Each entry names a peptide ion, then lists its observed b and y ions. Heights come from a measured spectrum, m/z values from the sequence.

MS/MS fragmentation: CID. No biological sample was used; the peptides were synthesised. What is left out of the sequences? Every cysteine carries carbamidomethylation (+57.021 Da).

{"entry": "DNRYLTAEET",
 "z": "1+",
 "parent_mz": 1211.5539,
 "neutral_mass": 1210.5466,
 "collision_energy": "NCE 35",
 "productMz": [378.151, 386.178, 449.188, 549.242, 550.235, 662.326, 663.320, 763.373, 826.383, 834.410, 963.453, 982.484, 1092.496, 1096.527],
 "I": [1, 1, 1, 1, 1, 1, 1, 1, 1, 1, 10, 2, 12, 100],
 "annotation": ["y3", "b3", "y4", "b4", "y5", "b5", "y6", "b6", "y7", "b7", "b8", "y8", "b9", "y9"]}

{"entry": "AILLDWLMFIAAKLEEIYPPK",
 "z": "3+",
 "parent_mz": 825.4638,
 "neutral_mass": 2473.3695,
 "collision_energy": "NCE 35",
 "productMz": [244.166, 298.213, 309.186, 341.218, 411.297, 438.229, 504.282, 526.324, 558.819, 594.337, 617.366, 686.398, 712.403, 743.928, 746.408, 759.932, 800.470, 875.451, 881.994, 929.513, 956.527, 975.034, 986.055, 988.535, 1032.547, 1103.596, 1116.113, 1116.630, 1164.639, 1187.667, 1202.173, 1216.680, 1258.704, 1287.717, 1358.754, 1371.788, 1486.849, 1599.933],
 "I": [1, 7, 1, 6, 9, 1, 6, 11, 3, 7, 5, 13, 78, 3, 6, 15, 4, 7, 9, 5, 3, 38, 7, 10, 100, 6, 6, 10, 2, 3, 1, 2, 3, 2, 3, 1, 1, 1],
 "annotation": ["y2", "b3", "y5²⁺", "y3", "b4", "y7²⁺", "y4", "b5", "y9²⁺", "y10²⁺", "y5", "y12²⁺", "b6", "b13²⁺", "y6", "y13²⁺", "b14²⁺", "y7", "y15²⁺", "b16²⁺", "b8", "y16²⁺", "b17²⁺", "y8", "y17²⁺", "b9", "b19²⁺", "y9", "b20²⁺", "y10", "y20²⁺", "b10", "y11", "b11", "b12", "y12", "b13", "b14"]}

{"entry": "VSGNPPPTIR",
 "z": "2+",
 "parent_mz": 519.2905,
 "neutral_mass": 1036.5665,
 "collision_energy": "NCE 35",
 "productMz": [175.119, 187.108, 244.129, 288.203, 292.182, 340.708, 358.172, 389.251, 397.730, 426.240, 455.225, 469.756, 486.303, 552.278, 583.356, 649.330, 680.409, 750.378, 794.452, 851.473, 863.462, 938.505],
 "I": [1, 6, 1, 1, 2, 50, 38, 1, 4, 6, 3, 4, 3, 1, 16, 1, 100, 1, 2, 6, 1, 1],
 "annotation": ["y1", "b2", "b3", "y2", "y5²⁺", "y6²⁺", "b4", "y3", "y7²⁺", "y8²⁺", "b5", "y9²⁺", "y4", "b6", "y5", "b7", "y6", "b8", "y7", "y8", "b9", "y9"]}

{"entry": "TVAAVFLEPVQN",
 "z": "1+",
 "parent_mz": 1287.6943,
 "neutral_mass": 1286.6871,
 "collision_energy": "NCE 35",
 "productMz": [442.266, 457.241, 586.283, 589.334, 699.367, 702.419, 831.461, 846.436, 928.514, 945.504, 1016.541, 1027.582, 1087.578, 1155.641],
 "I": [4, 40, 25, 5, 16, 11, 100, 25, 10, 8, 5, 29, 13, 44],
 "annotation": ["b5", "y4", "y5", "b6", "y6", "b7", "b8", "y7", "b9", "y8", "y9", "b10", "y10", "b11"]}

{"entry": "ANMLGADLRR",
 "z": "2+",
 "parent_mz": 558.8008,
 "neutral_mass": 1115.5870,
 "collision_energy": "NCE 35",
 "productMz": [175.119, 186.087, 315.688, 317.128, 331.220, 344.198, 400.741, 430.212, 444.304, 466.261, 487.233, 523.282, 630.368, 673.297, 687.390, 786.381, 800.474, 931.514, 942.483, 1045.557],
 "I": [34, 26, 7, 44, 6, 11, 25, 21, 100, 46, 13, 28, 3, 54, 24, 6, 7, 8, 63, 1],
 "annotation": ["y1", "b2", "y5²⁺", "b3", "y2", "y6²⁺", "y7²⁺", "b4", "y3", "y8²⁺", "b5", "y9²⁺", "y5", "b7", "y6", "b8", "y7", "y8", "b9", "y9"]}

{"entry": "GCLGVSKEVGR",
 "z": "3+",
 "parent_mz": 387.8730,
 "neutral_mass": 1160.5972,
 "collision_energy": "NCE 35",
 "productMz": [166.108, 175.119, 218.059, 230.629, 232.140, 294.677, 331.143, 331.209, 338.193, 351.684, 388.165, 416.205, 416.238, 460.251, 465.739, 472.780, 487.233, 494.250, 552.795, 574.265, 588.346, 675.378, 702.360, 831.403, 831.468],
 "I": [1, 2, 21, 1, 4, 2, 14, 14, 9, 3, 1, 67, 67, 9, 4, 100, 4, 1, 2, 1, 1, 1, 1, 1, 1],
 "annotation": ["y3²⁺", "y1", "b2", "y4²⁺", "y2", "y5²⁺", "b3", "y3", "y6²⁺", "b7²⁺", "b4", "b8²⁺", "y8²⁺", "y4", "b9²⁺", "y9²⁺", "b5", "b10²⁺", "y10²⁺", "b6", "y5", "y6", "b7", "b8", "y8"]}

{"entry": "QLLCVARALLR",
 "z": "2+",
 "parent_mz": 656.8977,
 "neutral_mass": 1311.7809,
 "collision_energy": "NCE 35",
 "productMz": [242.150, 288.203, 350.235, 355.234, 399.769, 401.287, 421.239, 456.758, 472.324, 479.784, 513.300, 515.265, 536.326, 569.842, 592.868, 614.333, 628.425, 685.370, 699.462, 798.531, 841.471, 912.508, 958.561, 1025.592, 1071.646, 1138.677, 1184.730],
 "I": [9, 9, 2, 19, 4, 12, 5, 10, 29, 12, 7, 7, 16, 12, 15, 10, 65, 3, 5, 10, 11, 10, 5, 17, 11, 100, 10],
 "annotation": ["b2", "y2", "y6²⁺", "b3", "y7²⁺", "y3", "b7²⁺", "b8²⁺", "y4", "y8²⁺", "b9²⁺", "b4", "y9²⁺", "b10²⁺", "y10²⁺", "b5", "y5", "b6", "y6", "y7", "b7", "b8", "y8", "b9", "y9", "b10", "y10"]}

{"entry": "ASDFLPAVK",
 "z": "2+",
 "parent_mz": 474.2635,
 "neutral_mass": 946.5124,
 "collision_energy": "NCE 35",
 "productMz": [147.113, 159.076, 246.181, 264.181, 274.103, 317.218, 337.715, 395.229, 414.271, 421.172, 438.745, 527.355, 534.256, 631.309, 674.424, 702.346, 789.451, 801.414, 876.483],
 "I": [7, 18, 5, 2, 18, 5, 1, 19, 71, 25, 16, 51, 42, 2, 51, 3, 100, 20, 5],
 "annotation": ["y1", "b2", "y2", "y5²⁺", "b3", "y3", "y6²⁺", "y7²⁺", "y4", "b4", "y8²⁺", "y5", "b5", "b6", "y6", "b7", "y7", "b8", "y8"]}

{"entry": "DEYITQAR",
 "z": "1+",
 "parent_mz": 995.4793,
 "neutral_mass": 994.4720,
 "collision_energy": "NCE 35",
 "productMz": [374.215, 408.140, 475.262, 521.224, 588.346, 622.272, 750.330, 751.410, 821.368, 880.452],
 "I": [1, 5, 2, 2, 1, 2, 1, 46, 2, 100],
 "annotation": ["y3", "b3", "y4", "b4", "y5", "b5", "b6", "y6", "b7", "y7"]}

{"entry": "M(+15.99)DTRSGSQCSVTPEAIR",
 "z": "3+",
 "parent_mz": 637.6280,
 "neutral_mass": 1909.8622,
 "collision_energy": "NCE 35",
 "productMz": [263.070, 288.203, 293.171, 304.129, 332.640, 343.695, 359.240, 364.117, 393.229, 440.185, 488.283, 516.761, 520.200, 520.218, 563.716, 580.790, 585.336, 607.250, 613.250, 624.306, 652.817, 663.774, 664.272, 686.383, 696.333, 712.301, 751.304, 774.383, 785.452, 812.341, 824.907, 868.883, 872.484, 879.362, 882.421, 1032.514, 1039.393, 1126.425, 1160.573, 1225.494, 1247.605, 1304.626, 1326.541, 1391.658],
 "I": [3, 3, 9, 1, 1, 11, 5, 2, 6, 8, 7, 10, 30, 30, 22, 7, 76, 10, 67, 15, 3, 41, 28, 100, 3, 2, 6, 4, 25, 4, 9, 6, 23, 10, 5, 7, 2, 3, 1, 5, 1, 1, 3, 1],
 "annotation": ["b2", "y2", "y5²⁺", "b5²⁺", "b6²⁺", "y6²⁺", "y3", "b3", "y7²⁺", "b8²⁺", "y4", "y9²⁺", "b9²⁺", "b4", "b10²⁺", "y10²⁺", "y5", "b5", "b11²⁺", "y11²⁺", "y12²⁺", "b12²⁺", "b6", "y6", "y13²⁺", "b13²⁺", "b7", "y14²⁺", "y7", "b15²⁺", "y15²⁺", "b16²⁺", "y8", "b8", "y16²⁺", "y9", "b9", "b10", "y10", "b11", "y11", "y12", "b12", "y13"]}

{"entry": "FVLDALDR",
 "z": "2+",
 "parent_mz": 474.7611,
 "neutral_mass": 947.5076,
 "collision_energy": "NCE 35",
 "productMz": [175.119, 237.637, 247.144, 290.146, 351.693, 360.228, 401.227, 403.230, 546.292, 589.294, 659.376, 702.378, 774.403, 801.446],
 "I": [2, 1, 35, 3, 3, 7, 1, 5, 3, 19, 2, 100, 1, 1],
 "annotation": ["y1", "y4²⁺", "b2", "y2", "y6²⁺", "b3", "y7²⁺", "y3", "b5", "y5", "b6", "y6", "b7", "y7"]}

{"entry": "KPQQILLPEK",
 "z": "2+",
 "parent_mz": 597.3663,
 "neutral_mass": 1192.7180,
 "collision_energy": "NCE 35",
 "productMz": [226.155, 276.155, 298.182, 300.192, 354.214, 373.208, 411.266, 459.792, 482.272, 484.792, 486.292, 524.313, 533.319, 599.376, 708.440, 712.460, 821.524, 840.519, 918.577, 968.578, 1047.620, 1065.630],
 "I": [7, 5, 1, 1, 5, 77, 1, 1, 1, 1, 18, 1, 39, 1, 16, 6, 100, 11, 11, 11, 23, 39],
 "annotation": ["b2", "y2", "b5²⁺", "y5²⁺", "b3", "y3", "b7²⁺", "b8²⁺", "b4", "y8²⁺", "y4", "b9²⁺", "y9²⁺", "y5", "b6", "y6", "b7", "y7", "b8", "y8", "b9", "y9"]}

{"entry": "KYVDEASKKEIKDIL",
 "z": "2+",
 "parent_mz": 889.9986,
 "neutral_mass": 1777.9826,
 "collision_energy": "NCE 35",
 "productMz": [292.166, 360.213, 391.234, 397.190, 461.237, 488.308, 493.816, 506.261, 525.285, 537.332, 589.806, 601.392, 635.304, 637.372, 646.348, 694.885, 706.341, 710.396, 730.435, 744.419, 767.909, 793.373, 824.451, 825.951, 858.529, 921.468, 986.624, 1049.563, 1073.656, 1144.694, 1178.605, 1273.736, 1291.689, 1388.763, 1419.784, 1487.832, 1534.811, 1650.895],
 "I": [1, 1, 2, 1, 1, 5, 1, 8, 2, 1, 1, 4, 3, 2, 9, 3, 4, 25, 2, 5, 32, 3, 100, 19, 8, 7, 2, 5, 3, 5, 4, 8, 9, 3, 1, 1, 1, 1],
 "annotation": ["b2", "y3", "b3", "b7²⁺", "b8²⁺", "y4", "y8²⁺", "b4", "b9²⁺", "y9²⁺", "b10²⁺", "y5", "b5", "y11²⁺", "b11²⁺", "y12²⁺", "b6", "b12²⁺", "y6", "y13²⁺", "b13²⁺", "b7", "b14²⁺", "y14²⁺", "y7", "b8", "y8", "b9", "y9", "y10", "b10", "y11", "b11", "y12", "b12", "y13", "b13", "y14"]}